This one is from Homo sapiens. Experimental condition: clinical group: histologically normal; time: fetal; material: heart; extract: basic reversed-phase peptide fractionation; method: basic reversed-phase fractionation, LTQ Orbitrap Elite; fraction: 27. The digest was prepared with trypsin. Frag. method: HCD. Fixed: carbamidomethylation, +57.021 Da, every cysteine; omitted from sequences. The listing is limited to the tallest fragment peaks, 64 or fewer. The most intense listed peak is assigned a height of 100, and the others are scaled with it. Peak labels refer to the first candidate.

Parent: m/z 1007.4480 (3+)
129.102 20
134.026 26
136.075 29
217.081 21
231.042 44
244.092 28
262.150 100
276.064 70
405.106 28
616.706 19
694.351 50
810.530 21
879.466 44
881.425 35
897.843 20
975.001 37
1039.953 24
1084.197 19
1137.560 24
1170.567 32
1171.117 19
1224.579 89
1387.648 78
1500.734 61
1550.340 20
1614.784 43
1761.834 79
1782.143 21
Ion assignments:
262.150,y2
694.351,y6
879.466,y8
1137.560,y10
1224.579,y11
1387.648,y12
1500.734,y13
1614.784,y14
1761.834,y15
881.425,y15²⁺
276.064,b2
405.106,b3
217.081,int TD
244.092,int EN
136.075,Y immonium
Candidates, best first: {"CN(+0.98)ENYTTDFIFNLYSEEGKGIFDSR": "90%"}
Formula: C133H190N32O47S; Theoretical neutral mass: 3019.3182 Da; Intensity explained: 71%; Bonds covered: 11 of 24; Protein match: ATP-dependent 6-phosphofructokinase, muscle type (PFKM, P08237); Species: Homo sapiens; Residues whose order the peaks leave open: C1-N2, N4-I10, G18-K19, G20-D23, S24-R25